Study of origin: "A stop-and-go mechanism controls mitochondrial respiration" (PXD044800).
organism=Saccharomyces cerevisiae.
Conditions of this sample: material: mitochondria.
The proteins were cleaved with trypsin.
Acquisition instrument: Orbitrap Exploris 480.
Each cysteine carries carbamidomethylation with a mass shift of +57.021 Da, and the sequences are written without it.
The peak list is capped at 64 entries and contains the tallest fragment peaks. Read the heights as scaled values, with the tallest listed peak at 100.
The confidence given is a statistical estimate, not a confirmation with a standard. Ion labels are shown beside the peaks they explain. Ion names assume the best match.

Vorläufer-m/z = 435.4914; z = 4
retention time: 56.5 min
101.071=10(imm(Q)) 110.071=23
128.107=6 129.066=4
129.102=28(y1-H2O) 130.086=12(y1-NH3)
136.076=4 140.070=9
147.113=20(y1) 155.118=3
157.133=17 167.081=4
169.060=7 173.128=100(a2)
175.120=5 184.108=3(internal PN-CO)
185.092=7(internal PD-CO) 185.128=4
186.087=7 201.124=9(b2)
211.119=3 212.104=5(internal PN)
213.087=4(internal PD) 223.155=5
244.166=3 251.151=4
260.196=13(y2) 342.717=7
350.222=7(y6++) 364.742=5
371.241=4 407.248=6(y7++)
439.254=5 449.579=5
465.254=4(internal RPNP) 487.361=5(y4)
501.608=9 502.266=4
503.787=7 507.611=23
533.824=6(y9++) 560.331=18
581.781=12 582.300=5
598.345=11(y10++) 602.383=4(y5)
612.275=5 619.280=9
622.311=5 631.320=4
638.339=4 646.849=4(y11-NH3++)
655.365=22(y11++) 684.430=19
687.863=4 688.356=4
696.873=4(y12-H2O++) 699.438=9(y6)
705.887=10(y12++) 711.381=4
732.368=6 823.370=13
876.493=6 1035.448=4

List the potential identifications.
SIQTNERPNPDKVLK - 99%

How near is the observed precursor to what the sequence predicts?
Computed m/z 435.4916, giving -0.5 ppm error.

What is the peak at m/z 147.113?
Assignment for m/z 147.113: y1, i.e. the last residue (K), charge 1+.

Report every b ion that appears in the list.
b2.

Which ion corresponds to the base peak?
The ion a2 accounts for m/z 173.128: the first 2 residues (SI), charge 1+, minus CO.